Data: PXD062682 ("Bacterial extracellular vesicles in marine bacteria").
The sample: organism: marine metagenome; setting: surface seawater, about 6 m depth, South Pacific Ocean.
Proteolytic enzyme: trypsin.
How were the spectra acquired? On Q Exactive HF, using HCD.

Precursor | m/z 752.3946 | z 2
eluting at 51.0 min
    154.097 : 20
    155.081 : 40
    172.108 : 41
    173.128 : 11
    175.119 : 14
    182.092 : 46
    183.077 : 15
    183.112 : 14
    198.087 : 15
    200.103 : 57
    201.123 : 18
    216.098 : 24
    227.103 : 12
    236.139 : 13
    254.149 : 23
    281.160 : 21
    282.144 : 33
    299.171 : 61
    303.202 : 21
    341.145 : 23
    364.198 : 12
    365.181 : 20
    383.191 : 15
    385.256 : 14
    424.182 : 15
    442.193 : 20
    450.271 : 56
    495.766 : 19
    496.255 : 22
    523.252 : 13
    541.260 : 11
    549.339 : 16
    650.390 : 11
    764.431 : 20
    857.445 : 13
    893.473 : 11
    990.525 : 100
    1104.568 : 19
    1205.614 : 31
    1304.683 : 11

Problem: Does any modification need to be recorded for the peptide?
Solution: No, nothing to report.

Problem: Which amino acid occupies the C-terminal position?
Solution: Lysine, i.e. K.

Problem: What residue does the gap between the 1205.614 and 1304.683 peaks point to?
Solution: The gap is 99.069, which matches valine (V), residue mass 99.068.

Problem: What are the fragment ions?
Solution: 303.202 y3 +GVK | 450.271 y4 +F | 549.339 y5 +V | 650.390 y6 +T | 764.431 y7 +N | 893.473 y8 +E | 990.525 y9 +P | 495.766 y9++ | 1104.568 y10 +N | 1205.614 y11 +T | 1304.683 y12 +V | 200.103 b2 +QA | 299.171 b3 +V | 182.092 b2-H2O | 183.077 b2-NH3 | 281.160 b3-H2O | 282.144 b3-NH3 | 383.191 b4-NH3 | 496.255 b5-H2O | 172.108 a2 | 173.128 internal VT-CO | 183.112 internal VT-H2O | 198.087 internal TN-H2O | 201.123 internal VT | 216.098 internal TN | 227.103 internal PE | 341.145 internal NPE | 442.193 internal TNPE | 541.260 internal PENTV

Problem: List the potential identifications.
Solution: QAVTNPENTVFGVK
Confidence in the match: very strong, 99%